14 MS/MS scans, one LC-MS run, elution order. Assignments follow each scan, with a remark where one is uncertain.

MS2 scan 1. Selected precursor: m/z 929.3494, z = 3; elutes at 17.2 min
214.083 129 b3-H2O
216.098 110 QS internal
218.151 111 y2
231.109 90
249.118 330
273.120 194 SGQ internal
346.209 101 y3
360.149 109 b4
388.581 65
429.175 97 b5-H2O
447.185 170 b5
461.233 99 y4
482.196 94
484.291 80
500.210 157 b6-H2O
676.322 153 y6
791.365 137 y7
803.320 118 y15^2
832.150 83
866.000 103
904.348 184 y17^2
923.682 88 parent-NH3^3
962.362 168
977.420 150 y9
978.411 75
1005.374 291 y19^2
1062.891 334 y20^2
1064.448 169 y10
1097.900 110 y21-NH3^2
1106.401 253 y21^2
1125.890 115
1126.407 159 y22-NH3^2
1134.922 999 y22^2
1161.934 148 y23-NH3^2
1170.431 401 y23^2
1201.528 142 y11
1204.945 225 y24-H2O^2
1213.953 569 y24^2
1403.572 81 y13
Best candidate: SSGQSAGSDSDSDSDSDHSADDSQDQAK 0.99
Molecular formula: C102H156N34O58 | Theoretical neutral mass: 2785.0303 Da | Share of listed intensity explained: 83% | Backbone bonds with an ion: 17 of 27 | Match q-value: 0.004

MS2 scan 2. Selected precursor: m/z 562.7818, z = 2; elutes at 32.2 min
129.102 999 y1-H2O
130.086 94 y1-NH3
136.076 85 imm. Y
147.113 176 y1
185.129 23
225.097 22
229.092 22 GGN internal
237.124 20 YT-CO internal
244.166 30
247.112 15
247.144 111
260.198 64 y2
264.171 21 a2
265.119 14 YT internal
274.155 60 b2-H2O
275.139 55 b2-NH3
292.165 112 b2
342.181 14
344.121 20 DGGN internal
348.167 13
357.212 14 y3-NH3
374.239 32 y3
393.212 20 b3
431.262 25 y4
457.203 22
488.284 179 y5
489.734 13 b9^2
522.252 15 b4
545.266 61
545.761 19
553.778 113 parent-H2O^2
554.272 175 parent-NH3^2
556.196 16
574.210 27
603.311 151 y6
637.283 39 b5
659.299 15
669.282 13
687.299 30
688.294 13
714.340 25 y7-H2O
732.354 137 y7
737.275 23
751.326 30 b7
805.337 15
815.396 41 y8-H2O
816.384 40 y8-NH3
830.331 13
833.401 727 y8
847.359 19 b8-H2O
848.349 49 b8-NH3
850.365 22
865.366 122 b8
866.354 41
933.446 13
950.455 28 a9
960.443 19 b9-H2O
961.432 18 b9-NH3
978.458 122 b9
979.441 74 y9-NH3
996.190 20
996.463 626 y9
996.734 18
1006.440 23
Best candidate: KYTEDGGNLK 0.99
Molecular formula: C48H77N13O18 | Theoretical neutral mass: 1123.5510 Da | Share of listed intensity explained: 88% | Backbone bonds with an ion: 9 of 9 | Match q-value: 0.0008

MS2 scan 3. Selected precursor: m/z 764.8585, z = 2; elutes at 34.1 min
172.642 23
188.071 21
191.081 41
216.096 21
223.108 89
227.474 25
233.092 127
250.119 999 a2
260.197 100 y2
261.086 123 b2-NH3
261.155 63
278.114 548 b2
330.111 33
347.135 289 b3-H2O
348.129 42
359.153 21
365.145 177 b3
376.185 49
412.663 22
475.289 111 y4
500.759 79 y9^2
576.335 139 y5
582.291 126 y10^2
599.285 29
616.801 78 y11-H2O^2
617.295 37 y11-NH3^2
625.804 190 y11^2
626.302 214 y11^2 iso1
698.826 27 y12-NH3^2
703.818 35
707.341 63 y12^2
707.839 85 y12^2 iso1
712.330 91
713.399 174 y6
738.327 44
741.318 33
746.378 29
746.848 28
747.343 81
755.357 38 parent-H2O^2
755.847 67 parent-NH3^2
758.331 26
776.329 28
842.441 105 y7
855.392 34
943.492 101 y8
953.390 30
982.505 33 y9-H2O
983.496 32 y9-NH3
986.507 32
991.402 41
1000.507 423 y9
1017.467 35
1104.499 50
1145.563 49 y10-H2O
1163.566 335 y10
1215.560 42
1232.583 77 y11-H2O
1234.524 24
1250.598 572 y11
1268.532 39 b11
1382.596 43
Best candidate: NYSYGTEHTSQLK selected as M+1 0.99
Molecular formula: C66H98N18O24 | Theoretical neutral mass: 1526.7001 Da | Share of listed intensity explained: 80% | Backbone bonds with an ion: 10 of 12 | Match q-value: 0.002

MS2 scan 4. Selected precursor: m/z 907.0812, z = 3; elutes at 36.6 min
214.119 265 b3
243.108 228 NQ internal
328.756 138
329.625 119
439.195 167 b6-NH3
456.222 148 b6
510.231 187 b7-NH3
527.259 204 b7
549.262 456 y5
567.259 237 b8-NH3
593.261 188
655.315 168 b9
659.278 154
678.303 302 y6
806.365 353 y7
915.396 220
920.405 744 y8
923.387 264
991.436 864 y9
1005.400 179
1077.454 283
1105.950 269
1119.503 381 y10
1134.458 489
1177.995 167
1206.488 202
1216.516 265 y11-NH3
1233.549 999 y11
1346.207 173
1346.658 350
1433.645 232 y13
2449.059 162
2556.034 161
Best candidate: AAAAGNAGAGGNSQSTSINQANQESTADR 0.90
Molecular formula: C104H171N39O47 | Theoretical neutral mass: 2718.2190 Da | Share of listed intensity explained: 64% | Backbone bonds with an ion: 12 of 28 | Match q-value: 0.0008

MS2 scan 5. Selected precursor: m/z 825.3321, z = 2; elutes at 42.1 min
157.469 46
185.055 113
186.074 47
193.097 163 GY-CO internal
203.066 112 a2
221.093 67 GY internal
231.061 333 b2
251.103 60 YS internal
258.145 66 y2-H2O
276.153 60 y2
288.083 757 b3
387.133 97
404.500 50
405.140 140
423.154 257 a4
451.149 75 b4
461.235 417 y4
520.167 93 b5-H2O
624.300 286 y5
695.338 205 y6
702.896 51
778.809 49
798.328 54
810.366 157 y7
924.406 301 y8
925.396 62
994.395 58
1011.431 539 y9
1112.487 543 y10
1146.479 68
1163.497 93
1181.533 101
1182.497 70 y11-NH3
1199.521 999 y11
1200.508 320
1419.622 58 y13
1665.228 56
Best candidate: DDGYSTSNDAYGQEK 0.99
Molecular formula: C67H96N18O31 | Theoretical neutral mass: 1648.6489 Da | Share of listed intensity explained: 80% | Backbone bonds with an ion: 11 of 14 | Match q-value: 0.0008

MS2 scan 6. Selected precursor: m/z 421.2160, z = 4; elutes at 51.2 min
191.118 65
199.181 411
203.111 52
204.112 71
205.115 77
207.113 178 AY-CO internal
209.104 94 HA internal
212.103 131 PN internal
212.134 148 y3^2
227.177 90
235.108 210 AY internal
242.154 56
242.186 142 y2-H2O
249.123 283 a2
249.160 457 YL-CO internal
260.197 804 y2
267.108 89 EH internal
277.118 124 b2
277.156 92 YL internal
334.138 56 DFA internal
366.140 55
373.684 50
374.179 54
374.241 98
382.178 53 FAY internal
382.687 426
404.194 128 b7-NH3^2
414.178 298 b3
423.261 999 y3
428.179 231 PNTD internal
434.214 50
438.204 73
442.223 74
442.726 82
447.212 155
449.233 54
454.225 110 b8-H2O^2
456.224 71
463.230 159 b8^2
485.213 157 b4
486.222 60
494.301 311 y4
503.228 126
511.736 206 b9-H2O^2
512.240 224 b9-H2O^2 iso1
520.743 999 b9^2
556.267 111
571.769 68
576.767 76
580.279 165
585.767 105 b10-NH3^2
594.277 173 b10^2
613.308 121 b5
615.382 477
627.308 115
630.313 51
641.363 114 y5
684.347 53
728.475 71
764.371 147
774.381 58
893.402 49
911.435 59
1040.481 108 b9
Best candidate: FEHAKPNTDFAYLK selected as M+1 0.99
Molecular formula: C79H113N19O22 | Theoretical neutral mass: 1679.8308 Da | Share of listed intensity explained: 66% | Backbone bonds with an ion: 9 of 13 | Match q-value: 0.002

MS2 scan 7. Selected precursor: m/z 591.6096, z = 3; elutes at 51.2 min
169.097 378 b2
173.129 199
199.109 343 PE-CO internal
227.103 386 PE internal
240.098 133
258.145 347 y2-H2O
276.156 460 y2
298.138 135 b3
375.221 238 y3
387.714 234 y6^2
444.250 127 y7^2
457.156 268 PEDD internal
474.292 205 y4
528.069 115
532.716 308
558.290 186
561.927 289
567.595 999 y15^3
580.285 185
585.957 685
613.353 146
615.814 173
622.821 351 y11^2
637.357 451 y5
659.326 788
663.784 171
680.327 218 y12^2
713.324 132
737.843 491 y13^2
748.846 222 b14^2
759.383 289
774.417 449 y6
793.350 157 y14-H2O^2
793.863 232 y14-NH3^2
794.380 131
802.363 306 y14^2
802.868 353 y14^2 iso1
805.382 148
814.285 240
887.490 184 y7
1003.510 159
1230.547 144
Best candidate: APEDDGGQDIHYVVEK selected as M+1 0.99
Molecular formula: C76H114N20O29 | Theoretical neutral mass: 1770.8061 Da | Share of listed intensity explained: 62% | Backbone bonds with an ion: 11 of 15 | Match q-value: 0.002

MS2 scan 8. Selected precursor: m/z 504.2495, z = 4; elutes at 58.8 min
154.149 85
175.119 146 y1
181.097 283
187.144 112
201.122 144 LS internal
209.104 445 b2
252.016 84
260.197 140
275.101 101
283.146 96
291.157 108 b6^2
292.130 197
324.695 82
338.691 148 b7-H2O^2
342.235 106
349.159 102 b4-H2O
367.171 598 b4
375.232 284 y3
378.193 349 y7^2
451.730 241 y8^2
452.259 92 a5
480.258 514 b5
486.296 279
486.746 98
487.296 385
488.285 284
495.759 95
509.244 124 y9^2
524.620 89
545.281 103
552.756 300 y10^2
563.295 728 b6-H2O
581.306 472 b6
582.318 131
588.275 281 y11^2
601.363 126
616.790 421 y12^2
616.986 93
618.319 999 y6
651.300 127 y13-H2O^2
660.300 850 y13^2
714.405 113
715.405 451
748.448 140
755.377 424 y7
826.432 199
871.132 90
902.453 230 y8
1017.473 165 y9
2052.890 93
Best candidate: HASAITLSGASDFHGADISR selected as M+1 0.99
Molecular formula: C85H133N27O30 | Theoretical neutral mass: 2011.9712 Da | Share of listed intensity explained: 67% | Backbone bonds with an ion: 14 of 19 | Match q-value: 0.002

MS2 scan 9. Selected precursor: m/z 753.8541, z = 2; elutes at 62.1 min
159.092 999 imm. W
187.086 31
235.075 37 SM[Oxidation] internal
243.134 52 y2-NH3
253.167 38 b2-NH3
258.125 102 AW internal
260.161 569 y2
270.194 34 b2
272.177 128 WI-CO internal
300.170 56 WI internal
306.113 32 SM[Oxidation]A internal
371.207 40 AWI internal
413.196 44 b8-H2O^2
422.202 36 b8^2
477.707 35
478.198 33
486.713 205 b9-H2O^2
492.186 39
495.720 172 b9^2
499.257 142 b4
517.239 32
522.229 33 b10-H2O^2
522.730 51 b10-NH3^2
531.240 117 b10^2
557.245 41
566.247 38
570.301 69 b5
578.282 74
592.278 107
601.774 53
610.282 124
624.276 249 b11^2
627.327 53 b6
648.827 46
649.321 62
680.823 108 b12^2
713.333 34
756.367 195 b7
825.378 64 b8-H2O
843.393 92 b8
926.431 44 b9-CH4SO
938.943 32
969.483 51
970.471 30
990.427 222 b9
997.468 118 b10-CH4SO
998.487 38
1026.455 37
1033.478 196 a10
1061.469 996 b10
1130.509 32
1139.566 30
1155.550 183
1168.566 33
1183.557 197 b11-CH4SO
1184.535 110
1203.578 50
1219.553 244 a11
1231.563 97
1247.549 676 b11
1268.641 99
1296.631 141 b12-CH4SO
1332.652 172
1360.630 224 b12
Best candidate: LRNDAGESM[Oxidation]AWIQ 0.99
Molecular formula: C63H99N19O22S | Theoretical neutral mass: 1505.6933 Da | Share of listed intensity explained: 80% | Backbone bonds with an ion: 10 of 12 | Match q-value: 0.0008

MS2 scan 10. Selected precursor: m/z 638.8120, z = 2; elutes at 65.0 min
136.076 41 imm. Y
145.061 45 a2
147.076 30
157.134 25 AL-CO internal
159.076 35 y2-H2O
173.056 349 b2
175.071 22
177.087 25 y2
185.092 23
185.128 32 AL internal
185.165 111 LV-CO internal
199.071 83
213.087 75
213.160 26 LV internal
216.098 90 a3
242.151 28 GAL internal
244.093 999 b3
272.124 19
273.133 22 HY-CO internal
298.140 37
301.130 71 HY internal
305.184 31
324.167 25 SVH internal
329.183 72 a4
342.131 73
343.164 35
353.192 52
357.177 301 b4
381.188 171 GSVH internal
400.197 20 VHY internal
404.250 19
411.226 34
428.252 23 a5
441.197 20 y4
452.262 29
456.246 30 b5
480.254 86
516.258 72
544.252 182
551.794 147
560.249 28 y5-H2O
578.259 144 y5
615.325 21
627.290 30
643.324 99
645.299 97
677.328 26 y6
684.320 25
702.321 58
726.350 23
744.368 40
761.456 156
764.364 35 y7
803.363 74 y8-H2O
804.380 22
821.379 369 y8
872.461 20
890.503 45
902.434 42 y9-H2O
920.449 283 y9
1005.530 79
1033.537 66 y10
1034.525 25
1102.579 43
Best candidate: DGALVGSVHYTGT 0.99
Molecular formula: C55H85N15O20 | Theoretical neutral mass: 1275.6095 Da | Share of listed intensity explained: 66% | Backbone bonds with an ion: 9 of 12 | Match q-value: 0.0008

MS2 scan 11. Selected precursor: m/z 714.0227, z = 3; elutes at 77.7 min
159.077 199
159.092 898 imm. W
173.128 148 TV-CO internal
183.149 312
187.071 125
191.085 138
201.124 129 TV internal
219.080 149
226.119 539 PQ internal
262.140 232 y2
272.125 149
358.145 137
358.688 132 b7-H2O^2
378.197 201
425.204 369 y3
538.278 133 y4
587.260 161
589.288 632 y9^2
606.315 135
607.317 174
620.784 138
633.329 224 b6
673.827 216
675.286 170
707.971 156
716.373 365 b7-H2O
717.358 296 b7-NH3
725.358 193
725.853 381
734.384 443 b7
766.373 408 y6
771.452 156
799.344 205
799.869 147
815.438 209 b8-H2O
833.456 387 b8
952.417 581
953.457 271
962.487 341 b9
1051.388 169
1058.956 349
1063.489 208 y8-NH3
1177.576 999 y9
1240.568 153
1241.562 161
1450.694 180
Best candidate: KQSFAATVEPQWNNLYDK selected as M+1 0.90
Molecular formula: C97H143N25O30 | Theoretical neutral mass: 2138.0433 Da | Share of listed intensity explained: 56% | Backbone bonds with an ion: 8 of 17 | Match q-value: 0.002

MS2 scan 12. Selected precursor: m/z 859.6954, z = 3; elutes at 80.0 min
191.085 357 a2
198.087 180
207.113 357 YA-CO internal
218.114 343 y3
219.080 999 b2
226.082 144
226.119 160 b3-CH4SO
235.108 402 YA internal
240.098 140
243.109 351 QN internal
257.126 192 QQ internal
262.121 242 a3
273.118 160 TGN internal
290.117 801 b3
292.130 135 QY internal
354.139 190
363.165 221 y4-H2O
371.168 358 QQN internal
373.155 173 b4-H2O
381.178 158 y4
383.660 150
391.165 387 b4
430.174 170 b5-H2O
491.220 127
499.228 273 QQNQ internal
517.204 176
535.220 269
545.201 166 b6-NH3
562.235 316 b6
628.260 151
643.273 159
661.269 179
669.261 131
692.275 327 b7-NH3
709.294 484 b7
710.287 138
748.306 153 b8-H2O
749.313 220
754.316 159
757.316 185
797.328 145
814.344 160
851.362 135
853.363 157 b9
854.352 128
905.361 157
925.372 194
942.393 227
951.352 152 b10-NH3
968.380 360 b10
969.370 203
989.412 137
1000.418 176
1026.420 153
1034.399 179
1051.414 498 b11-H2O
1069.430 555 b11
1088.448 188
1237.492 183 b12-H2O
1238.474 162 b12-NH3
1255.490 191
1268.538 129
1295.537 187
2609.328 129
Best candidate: M[Oxidation]AATGNFGSDTWGNSGQQNQQYAAG 0.90
Molecular formula: C106H153N33O41S | Theoretical neutral mass: 2576.0622 Da | Share of listed intensity explained: 64% | Backbone bonds with an ion: 10 of 24 | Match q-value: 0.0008

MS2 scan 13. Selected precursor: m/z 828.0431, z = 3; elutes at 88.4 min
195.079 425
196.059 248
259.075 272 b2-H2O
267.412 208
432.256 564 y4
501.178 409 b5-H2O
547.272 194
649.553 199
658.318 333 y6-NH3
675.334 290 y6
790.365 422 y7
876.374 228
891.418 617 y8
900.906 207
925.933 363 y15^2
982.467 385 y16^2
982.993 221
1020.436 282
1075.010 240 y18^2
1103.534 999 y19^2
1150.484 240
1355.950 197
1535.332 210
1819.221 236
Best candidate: EM[Oxidation]GGQIVRDIW[Dioxidation]EETDQDGTVR 0.35

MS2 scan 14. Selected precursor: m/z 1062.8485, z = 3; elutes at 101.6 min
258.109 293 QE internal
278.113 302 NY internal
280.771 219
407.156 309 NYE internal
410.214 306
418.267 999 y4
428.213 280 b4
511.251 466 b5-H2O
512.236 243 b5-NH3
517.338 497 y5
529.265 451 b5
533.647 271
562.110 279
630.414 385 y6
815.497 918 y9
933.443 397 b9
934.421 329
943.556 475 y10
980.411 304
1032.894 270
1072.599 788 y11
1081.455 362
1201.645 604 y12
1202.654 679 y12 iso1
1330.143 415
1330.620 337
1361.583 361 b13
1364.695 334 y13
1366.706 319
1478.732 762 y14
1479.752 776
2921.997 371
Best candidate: LGQETPGSYN[Deamidated]GQQFTVNYEEQGGALVGTIK 0.70; else LGQETPGSYNGQQ[Deamidated]FTVNYEEQGGALVGTIK 0.05

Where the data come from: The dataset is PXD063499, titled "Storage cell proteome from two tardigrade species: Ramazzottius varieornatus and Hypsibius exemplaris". Species listed for the study: Ramazzottius varieornatus and Hypsibius exemplaris. Experimental condition: material: storage cells; treatment: starved 48 h. Digestion enzyme: trypsin. Instrument: Orbitrap Exploris 480, HCD.